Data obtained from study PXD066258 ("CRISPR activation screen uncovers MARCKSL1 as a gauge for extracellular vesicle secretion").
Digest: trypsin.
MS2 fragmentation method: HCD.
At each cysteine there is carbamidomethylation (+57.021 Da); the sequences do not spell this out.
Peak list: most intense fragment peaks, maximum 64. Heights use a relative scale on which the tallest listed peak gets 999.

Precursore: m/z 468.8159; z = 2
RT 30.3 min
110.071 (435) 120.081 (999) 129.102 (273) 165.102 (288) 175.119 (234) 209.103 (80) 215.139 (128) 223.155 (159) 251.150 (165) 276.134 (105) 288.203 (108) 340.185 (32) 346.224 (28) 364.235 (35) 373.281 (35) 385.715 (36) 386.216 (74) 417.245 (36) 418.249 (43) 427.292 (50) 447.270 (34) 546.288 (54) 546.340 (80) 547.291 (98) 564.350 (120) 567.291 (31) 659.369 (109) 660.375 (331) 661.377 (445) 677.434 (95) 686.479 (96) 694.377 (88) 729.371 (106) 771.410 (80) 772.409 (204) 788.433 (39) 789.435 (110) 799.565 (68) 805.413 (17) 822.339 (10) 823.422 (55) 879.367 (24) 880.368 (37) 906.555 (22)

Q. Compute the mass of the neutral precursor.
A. Take the m/z, subtract 1.00728, multiply what remains by 2, and you get 935.617 Da.

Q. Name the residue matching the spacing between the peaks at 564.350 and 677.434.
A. Gap: 113.084 | Match: leucine or isoleucine (L/I) | Residue mass: 113.084

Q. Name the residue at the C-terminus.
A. It is lysine (K).

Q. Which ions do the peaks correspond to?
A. 110.071 H immonium, 129.102 y1-H2O, 223.155 a2, 251.150 b2, 346.224 b3-H2O, 364.235 b3, 373.281 y3, 427.292 internal LLTV, 447.270 b4-H2O, 546.340 b5-H2O, 564.350 b5, 677.434 b6, 686.479 y6, 799.565 y7

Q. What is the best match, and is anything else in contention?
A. HLLTVLLK
Estimated probability: 0.99

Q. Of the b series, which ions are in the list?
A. b2, b3, b5 and b6.

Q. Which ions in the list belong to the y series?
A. y3, y6 and y7.